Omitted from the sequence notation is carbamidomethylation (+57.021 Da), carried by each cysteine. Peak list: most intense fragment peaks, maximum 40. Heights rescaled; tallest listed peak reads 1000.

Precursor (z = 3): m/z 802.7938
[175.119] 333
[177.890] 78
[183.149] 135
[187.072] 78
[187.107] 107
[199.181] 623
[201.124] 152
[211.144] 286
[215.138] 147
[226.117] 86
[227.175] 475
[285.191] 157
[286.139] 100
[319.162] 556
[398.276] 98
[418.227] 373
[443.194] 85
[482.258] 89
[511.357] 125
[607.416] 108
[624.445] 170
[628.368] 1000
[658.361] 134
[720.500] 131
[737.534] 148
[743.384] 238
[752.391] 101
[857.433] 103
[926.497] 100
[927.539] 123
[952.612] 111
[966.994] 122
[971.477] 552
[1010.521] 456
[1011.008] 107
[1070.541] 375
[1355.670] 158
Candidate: LIIK(carb)LINTVADVVNNDPIVGDK (confidence 0.90)
Mods: carbamylation on K4
Formula: C107H184N28O34
Calculated mass: 2405.3530 Da
Precursor error: +2.7 ppm
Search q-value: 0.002
Observed mass: 2405.360 Da
Residues whose order the peaks leave open: I3-K4, N7-T8, A10-V12, P17-I18, G20-K22
Assigned peaks: y6 = 628.368, a2 = 199.181, y3 = 319.162, y9 = 971.477, b2 = 227.175, y10 = 1070.541, y4 = 418.227, int PI = 211.144, y7 = 743.384, b5 = 624.445, y13 = 1355.670, int IK(carb) = 285.191, int TV = 201.124, b6 = 737.534, int PI-28 = 183.149, b6-17 = 720.500, b4 = 511.357, b8 = 952.612, b5-17 = 607.416, y8 = 857.433, int VAD = 286.139, int IIK(carb) = 398.276, int PIVGD = 482.258, int AD = 187.072

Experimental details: Sample origin: Dreissena polymorpha. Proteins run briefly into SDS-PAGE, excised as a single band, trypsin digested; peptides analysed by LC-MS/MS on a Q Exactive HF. The proteins were cleaved with trypsin.